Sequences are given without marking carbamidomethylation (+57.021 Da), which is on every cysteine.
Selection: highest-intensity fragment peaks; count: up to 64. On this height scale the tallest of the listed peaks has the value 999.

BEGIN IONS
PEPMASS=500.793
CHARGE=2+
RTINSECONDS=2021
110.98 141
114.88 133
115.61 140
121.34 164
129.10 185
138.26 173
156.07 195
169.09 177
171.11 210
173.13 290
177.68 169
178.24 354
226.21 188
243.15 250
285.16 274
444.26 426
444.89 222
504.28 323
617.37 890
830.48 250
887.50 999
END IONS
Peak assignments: {"y4": 504.28, "y5 +I": 617.37, "y7 +NV": 830.48, "y8 +G": 887.50, "y8++": 444.26, "b2 +IG": 171.11, "b3 +N": 285.16, "y1-H2O": 129.10, "internal-NK": 243.15}
Suggested sequence: IGNVINKDK
Confidence: 99%
Lower-ranked matches: none close
Modified residues: none
Elemental formula: C43H77N13O14
Theoretical neutral mass: 999.5713 Da
Explained intensity: 62%
Order not fixed by the main ion series: N6-K9

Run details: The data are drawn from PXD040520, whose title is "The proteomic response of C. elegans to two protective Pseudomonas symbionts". The sample originates from Caenorhabditis elegans. Conditions of this sample: material: whole body; genotype: wild type; treatment: Pseudomonas lurida MYb11; time: 12 h post L4 (young adult); medium: peptone-free medium plates. The protein sample was treated with trypsin for digestion. Acquisition details: instrument Orbitrap Fusion Lumos, fragmentation HCD.